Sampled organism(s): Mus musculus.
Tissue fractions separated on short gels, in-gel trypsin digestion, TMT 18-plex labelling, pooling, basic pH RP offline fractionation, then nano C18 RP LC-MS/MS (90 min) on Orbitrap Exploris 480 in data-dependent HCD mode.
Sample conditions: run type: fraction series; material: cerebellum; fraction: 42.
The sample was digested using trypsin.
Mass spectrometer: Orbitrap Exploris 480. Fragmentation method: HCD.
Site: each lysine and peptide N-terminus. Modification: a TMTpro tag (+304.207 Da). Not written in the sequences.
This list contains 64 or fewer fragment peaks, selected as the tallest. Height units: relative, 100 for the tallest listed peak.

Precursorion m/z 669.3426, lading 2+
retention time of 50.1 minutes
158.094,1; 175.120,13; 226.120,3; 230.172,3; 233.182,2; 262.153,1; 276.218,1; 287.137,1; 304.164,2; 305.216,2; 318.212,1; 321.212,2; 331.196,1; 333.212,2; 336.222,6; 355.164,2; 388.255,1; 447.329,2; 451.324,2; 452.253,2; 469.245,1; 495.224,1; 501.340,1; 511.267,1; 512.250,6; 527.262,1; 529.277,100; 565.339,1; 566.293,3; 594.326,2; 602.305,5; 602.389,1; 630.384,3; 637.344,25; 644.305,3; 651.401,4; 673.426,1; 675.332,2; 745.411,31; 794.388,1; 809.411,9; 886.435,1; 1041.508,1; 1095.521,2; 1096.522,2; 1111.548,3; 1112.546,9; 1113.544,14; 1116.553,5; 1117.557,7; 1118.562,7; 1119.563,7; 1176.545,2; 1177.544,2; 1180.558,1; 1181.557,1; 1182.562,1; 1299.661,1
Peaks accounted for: {"175.120": "y1 +R", "304.164": "y2 +E", "529.277": "y4 +PQ", "644.305": "y5 +D", "886.435": "y7 +LE", "452.253": "b1 +M[+15.9949]", "565.339": "b2 +L", "809.411": "b4 +ED", "158.094": "y1-NH3", "287.137": "y2-NH3", "511.267": "y4-H2O", "512.250": "y4-NH3", "501.340": "b2-CH4SO", "630.384": "b3-CH4SO", "745.411": "b4-CH4SO", "637.344": "precursor-CH4SO++", "226.120": "PQ internal", "355.164": "PQE internal", "305.216": "cleaved tag"}
Sequence: M[+15.9949]LEDPQER
Match confidence: 0.99
Mods: oxidation on M1
Theoretical neutral mass: 1336.6618 Da
Matched intensity: 65%
Backbone bonds with an ion: 6 of 7
Measured neutral mass: 1336.671 Da
Residues the ladder does not order: P5-Q6